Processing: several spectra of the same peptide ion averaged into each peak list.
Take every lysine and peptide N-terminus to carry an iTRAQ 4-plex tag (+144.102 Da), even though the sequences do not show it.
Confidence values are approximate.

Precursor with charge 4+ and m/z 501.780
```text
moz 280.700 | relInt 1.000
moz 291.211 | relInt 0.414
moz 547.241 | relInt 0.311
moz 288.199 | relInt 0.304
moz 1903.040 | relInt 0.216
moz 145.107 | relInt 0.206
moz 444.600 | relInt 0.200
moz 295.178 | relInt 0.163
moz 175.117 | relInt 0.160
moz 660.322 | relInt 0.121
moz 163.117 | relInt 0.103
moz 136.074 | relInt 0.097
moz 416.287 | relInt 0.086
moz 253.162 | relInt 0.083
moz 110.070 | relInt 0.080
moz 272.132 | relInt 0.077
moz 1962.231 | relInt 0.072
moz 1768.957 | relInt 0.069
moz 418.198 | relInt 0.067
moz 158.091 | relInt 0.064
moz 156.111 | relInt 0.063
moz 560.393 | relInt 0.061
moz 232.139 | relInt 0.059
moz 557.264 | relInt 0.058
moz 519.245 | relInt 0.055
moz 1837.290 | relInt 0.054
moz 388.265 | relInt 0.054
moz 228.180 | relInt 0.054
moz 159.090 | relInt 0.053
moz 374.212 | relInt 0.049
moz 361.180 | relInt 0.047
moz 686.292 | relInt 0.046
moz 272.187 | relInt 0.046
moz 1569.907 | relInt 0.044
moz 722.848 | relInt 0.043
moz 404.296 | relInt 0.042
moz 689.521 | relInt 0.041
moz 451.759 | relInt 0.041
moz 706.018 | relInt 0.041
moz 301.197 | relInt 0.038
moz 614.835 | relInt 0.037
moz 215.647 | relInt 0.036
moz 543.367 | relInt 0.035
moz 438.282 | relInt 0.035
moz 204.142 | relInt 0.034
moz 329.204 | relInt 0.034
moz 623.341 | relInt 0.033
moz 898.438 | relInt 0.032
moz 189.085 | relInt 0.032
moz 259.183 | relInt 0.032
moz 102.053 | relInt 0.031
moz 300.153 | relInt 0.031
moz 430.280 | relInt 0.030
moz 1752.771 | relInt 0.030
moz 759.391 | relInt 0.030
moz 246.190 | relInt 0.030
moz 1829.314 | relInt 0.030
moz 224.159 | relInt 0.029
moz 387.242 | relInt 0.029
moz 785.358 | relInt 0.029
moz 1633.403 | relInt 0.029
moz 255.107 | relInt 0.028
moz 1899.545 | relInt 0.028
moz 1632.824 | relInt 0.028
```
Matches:
1. SEGELVEAVDRDLRK [confident, 99%]
PTMs: only the fixed ones
Formula: C79[13C]6H146N24[15N]2O29
Calculated monoisotopic mass: 2003.0891 Da
Explained intensity: 51%
Source protein: Protoporphyrinogen oxidase 1, chloroplastic (PPOX1, P55826)
Position in protein: 439-453
Organism: Arabidopsis thaliana
Residues whose order the peaks leave open: E7-D12
Fragment assignments: 102.053 -> imm E; 145.107 -> intact tag; 204.142 -> a1; 215.647 -> y2-NH3++; 224.159 -> y2++; 232.139 -> b1; 272.132 -> internal-DR; 272.187 -> y3-NH3++; 280.700 -> y3++; 291.211 -> y1; 300.153 -> internal-GEL; 329.204 -> y4-H2O++; 361.180 -> b2; 418.198 -> b3; 430.280 -> y2-NH3; 519.245 -> a4; 543.367 -> y3-NH3; 547.241 -> b4; 560.393 -> y3; 614.835 -> y9-NH3++; 623.341 -> y9++; 660.322 -> b5; 722.848 -> b12++; 759.391 -> b6

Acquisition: The sample was taken from Arabidopsis thaliana. These are HCD spectra.